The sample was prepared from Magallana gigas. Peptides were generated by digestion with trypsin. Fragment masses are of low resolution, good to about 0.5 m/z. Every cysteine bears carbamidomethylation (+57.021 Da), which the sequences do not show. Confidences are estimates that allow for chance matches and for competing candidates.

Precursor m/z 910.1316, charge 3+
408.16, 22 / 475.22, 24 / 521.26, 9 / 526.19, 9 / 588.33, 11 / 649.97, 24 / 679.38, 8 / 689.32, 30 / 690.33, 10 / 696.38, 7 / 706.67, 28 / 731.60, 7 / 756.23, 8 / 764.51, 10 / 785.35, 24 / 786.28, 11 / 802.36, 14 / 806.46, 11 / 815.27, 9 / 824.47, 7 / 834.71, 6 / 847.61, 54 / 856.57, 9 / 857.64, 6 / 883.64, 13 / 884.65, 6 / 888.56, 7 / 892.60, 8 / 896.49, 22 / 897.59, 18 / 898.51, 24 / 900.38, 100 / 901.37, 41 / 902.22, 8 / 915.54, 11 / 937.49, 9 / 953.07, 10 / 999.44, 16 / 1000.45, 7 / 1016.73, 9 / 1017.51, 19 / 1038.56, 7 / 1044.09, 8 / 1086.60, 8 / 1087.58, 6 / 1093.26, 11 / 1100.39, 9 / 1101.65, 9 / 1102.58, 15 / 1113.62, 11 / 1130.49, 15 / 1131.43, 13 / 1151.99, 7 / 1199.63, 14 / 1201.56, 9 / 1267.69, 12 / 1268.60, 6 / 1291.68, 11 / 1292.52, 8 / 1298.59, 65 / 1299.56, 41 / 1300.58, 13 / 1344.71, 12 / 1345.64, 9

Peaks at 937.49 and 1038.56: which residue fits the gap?
The gap comes to 101.07. The residue that fits is threonine (T), residue mass 101.05.

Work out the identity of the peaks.
y7+ = 785.35, y8+ = 900.38, y9+ = 999.44, y10+ = 1100.39, y11+ = 1201.56, y13++ = 731.60, y16++ = 896.49, y17++ = 953.07, y21++ = 1151.99, b5+ = 526.19, b7+ = 696.38, b8+ = 824.47, b9+ = 937.49, b10+ = 1038.56, b12+ = 1267.69, b14++ = 764.51, b15++ = 815.27, b24++ = 1291.68, b7-NH3+ = 679.38, b16-H2O++ = 856.57, y7+ iso1 = 786.28, y8+ iso1 = 901.37, y9+ iso1 = 1000.45, b12+ iso1 = 1268.60

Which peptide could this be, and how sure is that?
1) LANQVGLQLTDNPYTTVDPQDIANK 98%

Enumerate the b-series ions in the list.
b5, b7, b8, b9, b10, b12, b14, b15 and b24.